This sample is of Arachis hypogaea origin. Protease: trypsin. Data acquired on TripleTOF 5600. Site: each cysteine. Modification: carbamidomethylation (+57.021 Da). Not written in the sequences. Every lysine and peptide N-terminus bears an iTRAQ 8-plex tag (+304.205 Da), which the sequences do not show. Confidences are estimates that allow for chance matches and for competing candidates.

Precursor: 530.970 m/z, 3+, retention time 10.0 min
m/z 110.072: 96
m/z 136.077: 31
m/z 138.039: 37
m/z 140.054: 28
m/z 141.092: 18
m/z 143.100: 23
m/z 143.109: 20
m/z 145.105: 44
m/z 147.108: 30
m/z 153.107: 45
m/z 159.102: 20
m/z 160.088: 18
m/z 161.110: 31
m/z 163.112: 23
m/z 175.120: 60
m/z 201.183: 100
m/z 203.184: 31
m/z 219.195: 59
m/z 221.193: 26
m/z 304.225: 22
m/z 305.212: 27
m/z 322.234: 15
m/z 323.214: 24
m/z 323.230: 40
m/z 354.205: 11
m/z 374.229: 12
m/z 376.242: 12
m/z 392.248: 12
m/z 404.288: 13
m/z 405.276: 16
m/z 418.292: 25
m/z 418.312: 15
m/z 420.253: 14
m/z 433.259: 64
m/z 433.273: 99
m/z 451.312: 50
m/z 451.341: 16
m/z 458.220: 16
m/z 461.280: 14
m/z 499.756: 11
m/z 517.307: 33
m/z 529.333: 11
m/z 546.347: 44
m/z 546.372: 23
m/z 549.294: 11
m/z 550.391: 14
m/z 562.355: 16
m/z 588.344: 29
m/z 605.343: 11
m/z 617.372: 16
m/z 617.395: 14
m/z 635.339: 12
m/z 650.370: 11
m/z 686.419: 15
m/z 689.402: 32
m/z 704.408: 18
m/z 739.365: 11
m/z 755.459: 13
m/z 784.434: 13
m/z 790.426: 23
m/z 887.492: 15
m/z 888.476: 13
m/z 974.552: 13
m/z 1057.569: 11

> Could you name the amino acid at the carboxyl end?
Arginine (R).

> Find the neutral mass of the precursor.
1589.888 Da. Working: subtract the proton mass 1.00728 from the m/z, then multiply by 3.

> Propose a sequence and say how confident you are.
QIASPTTAGATIR
Match confidence: confident, 99%
Could also be: none

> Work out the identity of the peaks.
175.120 y1+; 305.212 cleaved tag; 405.276 a1+; 433.273 b1+; 517.307 y5+; 529.333 b2-NH3+; 546.347 b2+; 588.344 y6+; 617.395 b3+; 686.419 b4-H2O+; 689.402 y7+; 790.426 y8+; 887.492 y9+; 1057.569 b8-NH3+